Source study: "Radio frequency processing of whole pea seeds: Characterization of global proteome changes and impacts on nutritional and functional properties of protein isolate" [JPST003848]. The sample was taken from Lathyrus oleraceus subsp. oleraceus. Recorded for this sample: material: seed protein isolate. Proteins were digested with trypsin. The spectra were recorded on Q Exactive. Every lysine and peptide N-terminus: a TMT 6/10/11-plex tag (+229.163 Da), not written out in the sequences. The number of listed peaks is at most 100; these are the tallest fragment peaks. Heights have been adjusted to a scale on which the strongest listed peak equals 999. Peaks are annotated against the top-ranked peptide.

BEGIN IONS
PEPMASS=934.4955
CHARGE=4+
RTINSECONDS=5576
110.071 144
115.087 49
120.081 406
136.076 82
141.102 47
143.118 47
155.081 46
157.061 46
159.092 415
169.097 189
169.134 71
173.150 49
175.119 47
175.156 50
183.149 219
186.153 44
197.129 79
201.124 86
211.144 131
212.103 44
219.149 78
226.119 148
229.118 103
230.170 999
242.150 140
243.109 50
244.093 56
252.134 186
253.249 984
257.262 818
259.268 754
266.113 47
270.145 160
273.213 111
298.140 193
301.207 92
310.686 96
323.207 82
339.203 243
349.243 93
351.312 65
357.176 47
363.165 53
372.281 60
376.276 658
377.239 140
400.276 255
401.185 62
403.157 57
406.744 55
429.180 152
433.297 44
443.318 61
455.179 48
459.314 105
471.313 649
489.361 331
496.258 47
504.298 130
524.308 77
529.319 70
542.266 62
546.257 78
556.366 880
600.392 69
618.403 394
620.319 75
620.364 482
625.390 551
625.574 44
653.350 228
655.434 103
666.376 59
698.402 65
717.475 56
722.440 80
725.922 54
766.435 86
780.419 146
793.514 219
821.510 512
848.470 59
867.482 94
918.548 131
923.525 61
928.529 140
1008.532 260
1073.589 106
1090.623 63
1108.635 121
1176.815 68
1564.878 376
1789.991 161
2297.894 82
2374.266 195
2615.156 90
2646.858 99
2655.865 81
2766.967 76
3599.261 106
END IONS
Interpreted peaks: y1 376.276, y3 620.364, y3^2 310.686, y5 848.470, b1 301.207, b2 400.276, b3 471.313, b5 625.390, b6 722.440, b7 821.510, b9 1108.635, y2-CH4SO 459.314, y3-CH4SO 556.366, y4-CH4SO 655.434, y7-CH4SO 928.529, b9-H2O 1090.623, a1 273.213, a2 372.281, a3 443.318, a7 793.514, int. APG 226.119, int. PGP 252.134, int. PAT 270.145, int. PAE 298.140, int. PIQ 339.203, int. PATM 401.185, int. MPAE 429.180, int. PAEMI 542.266, imm. W 159.092, whole tag 230.170
What it could be:
1. AVAPGPVWTPIQPATMPAEMIQNLGSEVPM(+15.99)K, probability 80%
2. AVAPGPVWTPIQPATMPAEMIQNLGSEVP(+15.99)MK, probability 10%
Protein: NADPH-dependent aldehyde reductase 1 (KIW84_040221, A0A9D4X4R2) | Taxon: Pisum sativum | Neutral mass: 3733.953 Da